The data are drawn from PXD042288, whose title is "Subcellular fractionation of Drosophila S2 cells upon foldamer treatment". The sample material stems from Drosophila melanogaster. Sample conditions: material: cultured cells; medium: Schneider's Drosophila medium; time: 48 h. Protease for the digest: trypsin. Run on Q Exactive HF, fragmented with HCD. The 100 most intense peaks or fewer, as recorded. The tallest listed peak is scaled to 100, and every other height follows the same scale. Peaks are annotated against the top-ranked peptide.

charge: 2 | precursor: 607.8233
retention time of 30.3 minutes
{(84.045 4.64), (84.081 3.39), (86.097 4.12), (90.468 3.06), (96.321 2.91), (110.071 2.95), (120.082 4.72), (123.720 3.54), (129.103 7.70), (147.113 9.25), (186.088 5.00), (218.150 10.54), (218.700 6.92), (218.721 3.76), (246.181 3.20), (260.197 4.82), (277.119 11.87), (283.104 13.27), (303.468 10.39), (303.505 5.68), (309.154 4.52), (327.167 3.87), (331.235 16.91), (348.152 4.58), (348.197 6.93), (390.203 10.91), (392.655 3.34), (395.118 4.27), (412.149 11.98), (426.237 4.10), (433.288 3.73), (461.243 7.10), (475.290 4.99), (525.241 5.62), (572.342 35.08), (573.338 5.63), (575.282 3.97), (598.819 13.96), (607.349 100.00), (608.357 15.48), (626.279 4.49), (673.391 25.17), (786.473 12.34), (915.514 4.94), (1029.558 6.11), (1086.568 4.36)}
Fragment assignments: {"84.045": "E-H2O immonium", "84.081": "K-NH3 immonium", "86.097": "L/I immonium", "129.103": "y1-H2O+", "147.113": "y1+", "186.088": "b2+", "246.181": "y2+", "283.104": "b3-NH3+", "309.154": "int PTQ-H2O", "327.167": "int PTQ", "412.149": "b4-NH3+", "426.237": "int PTQV", "475.290": "y4+", "525.241": "b5-NH3+", "572.342": "y5+", "598.819": "prec-H2O++", "626.279": "b6-NH3+", "673.391": "y6+", "786.473": "y7+", "915.514": "y8+", "1029.558": "y9+", "1086.568": "y10+"}
Top hit: QGNELTPTQVK
Probability: 0.99
Mods: none; Elemental formula: C51H87N15O19; Precursor mass error: +1.5 ppm; Cleavages seen: 9 of 10; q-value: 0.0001; Organism: Drosophila melanogaster; Observed mass: 1213.632 Da